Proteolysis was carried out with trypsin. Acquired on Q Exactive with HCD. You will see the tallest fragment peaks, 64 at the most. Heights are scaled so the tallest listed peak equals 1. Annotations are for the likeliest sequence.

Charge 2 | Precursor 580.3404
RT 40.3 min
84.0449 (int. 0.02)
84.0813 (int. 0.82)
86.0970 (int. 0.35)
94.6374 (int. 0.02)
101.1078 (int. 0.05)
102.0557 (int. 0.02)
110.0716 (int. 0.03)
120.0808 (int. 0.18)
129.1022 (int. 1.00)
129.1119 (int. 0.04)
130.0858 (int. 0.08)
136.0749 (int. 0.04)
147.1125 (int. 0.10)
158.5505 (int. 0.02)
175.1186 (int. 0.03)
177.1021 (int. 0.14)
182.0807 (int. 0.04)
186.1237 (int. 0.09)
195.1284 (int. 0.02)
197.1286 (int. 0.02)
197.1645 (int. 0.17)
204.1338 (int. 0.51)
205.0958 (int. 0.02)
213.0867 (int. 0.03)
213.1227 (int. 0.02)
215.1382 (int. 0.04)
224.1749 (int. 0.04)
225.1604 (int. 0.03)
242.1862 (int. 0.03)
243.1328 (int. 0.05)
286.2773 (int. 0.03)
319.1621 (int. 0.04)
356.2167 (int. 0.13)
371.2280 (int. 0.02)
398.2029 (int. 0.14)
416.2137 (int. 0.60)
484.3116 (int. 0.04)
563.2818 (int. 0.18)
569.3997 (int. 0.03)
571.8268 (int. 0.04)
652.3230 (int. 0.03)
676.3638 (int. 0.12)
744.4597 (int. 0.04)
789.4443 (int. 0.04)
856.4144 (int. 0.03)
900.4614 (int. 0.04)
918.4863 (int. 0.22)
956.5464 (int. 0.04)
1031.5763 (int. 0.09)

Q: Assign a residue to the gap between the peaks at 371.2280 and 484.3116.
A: The peaks are 113.0836 apart, matching leucine or isoleucine (L/I) with residue mass 113.0841.

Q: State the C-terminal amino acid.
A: Lysine (K)

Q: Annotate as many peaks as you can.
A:
| m/z | ion |
|---|---|
| 147.1125 | y1+ |
| 204.1338 | y2+ |
| 319.1621 | y3+ |
| 416.2137 | y4+ |
| 563.2818 | y5+ |
| 676.3638 | y6+ |
| 789.4443 | y7+ |
| 918.4863 | y8+ |
| 1031.5763 | y9+ |
| 242.1862 | b2+ |
| 371.2280 | b3+ |
| 484.3116 | b4+ |
| 744.4597 | b6+ |
| 956.5464 | b8+ |
| 129.1022 | y1-H2O+ |
| 130.0858 | y1-NH3+ |
| 186.1237 | y2-H2O+ |
| 398.2029 | y4-H2O+ |
| 224.1749 | b2-H2O+ |
| 225.1604 | b2-NH3+ |
| 101.1078 | a1+ |
| 571.8268 | prec-NH3++ |
| 213.0867 | internal PD |
| 215.1382 | internal IE-CO |
| 243.1328 | internal IE |
| 356.2167 | internal IEL |
| 84.0449 | imm E-H2O |
| 84.0813 | imm K-NH3 |
| 86.0970 | imm L/I |
| 102.0557 | imm E |
| 120.0808 | imm F |

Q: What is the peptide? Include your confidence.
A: KIELLFPDGK
Estimated confidence: secure

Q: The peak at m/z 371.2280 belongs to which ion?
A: Ion: b3+. m/z: 371.2280. Corresponds to the first 3 residues (KIE), charge 1+.

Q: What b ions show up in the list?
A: b2, b3, b4, b6 and b8.

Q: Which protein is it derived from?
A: Methionine aminopeptidase 2 (MAP2, P38174), residues 57 to 66.